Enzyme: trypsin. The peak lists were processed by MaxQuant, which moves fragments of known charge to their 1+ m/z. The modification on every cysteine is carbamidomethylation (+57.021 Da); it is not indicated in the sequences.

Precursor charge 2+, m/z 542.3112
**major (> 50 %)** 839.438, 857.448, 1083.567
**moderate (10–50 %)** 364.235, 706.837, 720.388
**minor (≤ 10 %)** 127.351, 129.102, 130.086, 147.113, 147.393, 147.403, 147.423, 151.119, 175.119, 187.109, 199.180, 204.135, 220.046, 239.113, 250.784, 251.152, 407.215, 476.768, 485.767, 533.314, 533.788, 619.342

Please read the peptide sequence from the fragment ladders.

The neutral mass is 1082.608 Da for the 2+ precursor at m/z 542.3112.

Series: y; read from: C-terminus; start: water plus a proton (19.018):
y1 147.113: +128.095 = K
y2 204.135: +57.022 = G
y? 619.342: +415.207 = an unassigned stretch
y? 720.388: +101.046 = T
y? 857.448: +137.060 = H
Subtract the last y ion from the whole peptide (MH+): 226.17 = perhaps L/I + L/I

Together the steps give {226.17}HT{415.207}GK, with each open stretch written as its mass.

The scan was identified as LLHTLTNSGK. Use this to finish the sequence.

LL weighs 226.168, for the gap of 226.17.
LTNS weighs 415.207, for the gap of 415.207.
Whole peptide: calculated 1082.608 Da, measured 1082.608.

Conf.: very high
Annotation: 129.102 y(1)-18 | 130.086 y(1)-17 | 147.113 y(1) | 187.109 y(2)-17 | 199.180 a(2) | 204.135 y(2) | 239.113 int HT | 251.152 int LH | 364.235 b(3) | 476.768 y(9)-18^2+ | 485.767 y(9)^2+ | 619.342 y(6) | 720.388 y(7) | 839.438 y(8)-18 | 857.448 y(8)